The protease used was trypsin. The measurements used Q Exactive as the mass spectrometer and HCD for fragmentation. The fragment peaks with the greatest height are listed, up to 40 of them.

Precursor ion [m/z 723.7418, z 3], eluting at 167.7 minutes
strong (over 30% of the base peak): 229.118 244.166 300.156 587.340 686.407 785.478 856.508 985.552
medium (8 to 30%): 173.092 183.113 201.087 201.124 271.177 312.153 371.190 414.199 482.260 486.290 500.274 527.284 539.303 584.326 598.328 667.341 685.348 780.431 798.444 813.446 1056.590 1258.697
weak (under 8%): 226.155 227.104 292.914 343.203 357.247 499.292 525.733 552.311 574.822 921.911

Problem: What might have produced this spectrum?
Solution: LDAAGVASLLTTAEAVVTEIPK
ID confidence: secure, 99%

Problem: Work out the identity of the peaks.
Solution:
internal TA	173.092
internal AE	201.087
a2+	201.124
y2-H2O+	226.155
b2+	229.118
y2+	244.166
b3+	300.156
y3+	357.247
b4+	371.190
y4+	486.290
b6+	527.284
y5+	587.340
b7+	598.328
b8-H2O+	667.341
b8+	685.348
y6+	686.407
b9-H2O+	780.431
y7+	785.478
b9+	798.444
y16-NH3++	813.446
y8+	856.508
y9+	985.552
y10+	1056.590
y12+	1258.697

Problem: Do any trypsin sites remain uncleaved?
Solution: No missed sites.